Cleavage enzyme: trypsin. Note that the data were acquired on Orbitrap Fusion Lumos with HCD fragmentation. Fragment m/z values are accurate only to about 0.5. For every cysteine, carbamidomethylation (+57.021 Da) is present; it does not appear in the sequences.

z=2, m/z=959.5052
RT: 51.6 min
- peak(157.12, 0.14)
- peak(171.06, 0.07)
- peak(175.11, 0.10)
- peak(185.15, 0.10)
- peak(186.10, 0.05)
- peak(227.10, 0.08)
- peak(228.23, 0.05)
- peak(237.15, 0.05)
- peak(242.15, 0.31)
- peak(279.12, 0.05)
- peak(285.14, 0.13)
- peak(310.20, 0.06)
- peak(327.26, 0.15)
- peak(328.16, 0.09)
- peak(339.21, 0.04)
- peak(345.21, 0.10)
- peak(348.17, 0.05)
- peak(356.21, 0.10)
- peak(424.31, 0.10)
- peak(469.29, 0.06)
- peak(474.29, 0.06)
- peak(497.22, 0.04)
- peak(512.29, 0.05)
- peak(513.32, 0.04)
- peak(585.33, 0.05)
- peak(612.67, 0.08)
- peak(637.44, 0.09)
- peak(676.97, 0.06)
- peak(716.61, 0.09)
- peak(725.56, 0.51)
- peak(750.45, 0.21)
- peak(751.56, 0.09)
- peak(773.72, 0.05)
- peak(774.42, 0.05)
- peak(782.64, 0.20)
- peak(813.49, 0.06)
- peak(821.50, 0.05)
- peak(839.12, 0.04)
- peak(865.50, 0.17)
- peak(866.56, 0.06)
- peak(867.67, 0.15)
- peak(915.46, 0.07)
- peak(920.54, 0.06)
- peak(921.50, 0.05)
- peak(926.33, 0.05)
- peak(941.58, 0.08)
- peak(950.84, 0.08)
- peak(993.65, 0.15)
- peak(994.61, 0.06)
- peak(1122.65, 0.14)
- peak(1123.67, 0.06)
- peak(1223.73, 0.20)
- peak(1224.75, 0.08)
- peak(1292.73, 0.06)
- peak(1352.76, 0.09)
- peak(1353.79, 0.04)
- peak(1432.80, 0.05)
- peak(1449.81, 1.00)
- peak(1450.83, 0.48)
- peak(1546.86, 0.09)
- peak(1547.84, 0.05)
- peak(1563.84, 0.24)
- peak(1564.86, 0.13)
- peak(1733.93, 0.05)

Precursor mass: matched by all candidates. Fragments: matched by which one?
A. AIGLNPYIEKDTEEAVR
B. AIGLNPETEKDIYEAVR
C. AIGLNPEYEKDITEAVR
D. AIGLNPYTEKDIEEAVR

Choice B (AIGLNPETEKDIYEAVR). Matching the b and y ions to the spectrum gives 15 for A, 23 for B, 17 for C and 16 for D.

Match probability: 99%
Annotation: y12+ 1449.81 | y12++ 725.56 | y12+ M+1 1450.83 | b3+ 242.15 | y13+ 1563.84 | y6+ 750.45 | y10+ 1223.73 | y13++ 782.64 | y7+ 865.50 | y15++ 867.67 | y8+ 993.65 | a4+ or y3-H2O+ 327.26 | y1-H2O+ or a2+ 157.12 | y9+ 1122.65 | y13+ M+1 1564.86 | y3+ 345.21 | y1+ 175.11 | b2+ 185.15 | y13-NH3+ 1546.86 | y6+ M+1 751.56 | y11+ 1352.76 | y5+ 637.44 | y12-H2O++ 716.61 | precursor-H2O++ 950.84 | y10+ M+1 1224.75 | y10++ 612.67 | y9+ M+1 1123.67 | b5+ 469.29 | y4+ 474.29 | y7+ M+1 866.56 | y8+ M+1 994.61 | y11++ 676.97 | y15+ 1733.93 | y13-NH3+ M+1 1547.84 | y12-NH3+ 1432.80 | y14++ 839.12 | y11+ M+1 1353.79